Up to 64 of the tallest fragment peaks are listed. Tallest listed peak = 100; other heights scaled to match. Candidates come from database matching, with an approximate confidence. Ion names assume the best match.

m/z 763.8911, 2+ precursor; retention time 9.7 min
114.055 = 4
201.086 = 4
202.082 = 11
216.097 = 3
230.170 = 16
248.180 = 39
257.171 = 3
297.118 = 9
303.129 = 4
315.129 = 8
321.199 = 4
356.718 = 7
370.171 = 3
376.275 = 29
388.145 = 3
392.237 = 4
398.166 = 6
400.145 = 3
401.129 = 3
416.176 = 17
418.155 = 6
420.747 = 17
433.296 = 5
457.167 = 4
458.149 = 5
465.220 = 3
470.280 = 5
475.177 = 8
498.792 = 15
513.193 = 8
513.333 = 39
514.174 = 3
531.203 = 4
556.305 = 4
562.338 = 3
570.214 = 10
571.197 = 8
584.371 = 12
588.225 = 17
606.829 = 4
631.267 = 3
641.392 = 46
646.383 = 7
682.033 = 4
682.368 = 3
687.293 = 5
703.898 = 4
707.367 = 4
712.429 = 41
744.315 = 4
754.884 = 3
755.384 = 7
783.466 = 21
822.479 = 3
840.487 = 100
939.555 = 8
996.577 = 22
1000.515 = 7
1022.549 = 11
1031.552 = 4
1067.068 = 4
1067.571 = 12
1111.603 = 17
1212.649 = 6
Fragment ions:
114.055: b1
201.086: b2
202.082: int SN
216.097: int NT
230.170: whole tag
297.118: b3-18
303.129: int SNT
315.129: b3
376.275: y1
388.145: int NTDG
398.166: b4-18
416.176: b4
418.155: int SNTD
420.747: y7^2
470.280: y8^2
498.792: y9^2
513.193: b5-18
513.333: y2
514.174: b5-17
531.203: b5
556.305: y10^2
570.214: b6-18
571.197: b6-17
584.371: y3
588.225: b6
606.829: y11^2
641.392: y4
687.293: b7
707.367: y13^2
712.429: y5
744.315: b8
754.884: p-18^2
755.384: p-17^2
783.466: y6
840.487: y7
939.555: y8
996.577: y9
1111.603: y10
1212.649: y11
Possible identities:
- (+42.01)-ASNTDGVGAAGAHK(+229.16) (high, 99%)
Mods: acetylation on the N-terminus and a TMT 6/10/11-plex tag on K14
Formula: C60[13C]4H104N19[15N]O23
Theoretical neutral mass: 1525.7688 Da
Mass error: -0.7 ppm
Explained intensity: 78%
Backbone bonds with an ion: 13 of 13
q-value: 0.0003
Protein match: Uncharacterized protein (CTHT_0063150, G0SEB4)
Residues: 2-15
Measured neutral mass: 1525.768 Da
Order not fixed by the main ion series: none

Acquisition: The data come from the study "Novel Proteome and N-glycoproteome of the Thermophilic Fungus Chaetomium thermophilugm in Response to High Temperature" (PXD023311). The biological material was derived from Thermochaetoides thermophila. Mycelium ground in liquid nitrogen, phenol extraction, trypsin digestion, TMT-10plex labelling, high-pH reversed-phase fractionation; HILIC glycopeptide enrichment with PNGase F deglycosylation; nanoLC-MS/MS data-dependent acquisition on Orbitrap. Recorded for this sample: strain: CGMCC 3.17990; material: mycelium; medium: CCM medium; time: 3 days growth; temperature: 30, 50 and 55 °C mixed in one TMT set; fraction: 4. Proteolysis: trypsin. Spectra were recorded on Q Exactive Plus using HCD fragmentation.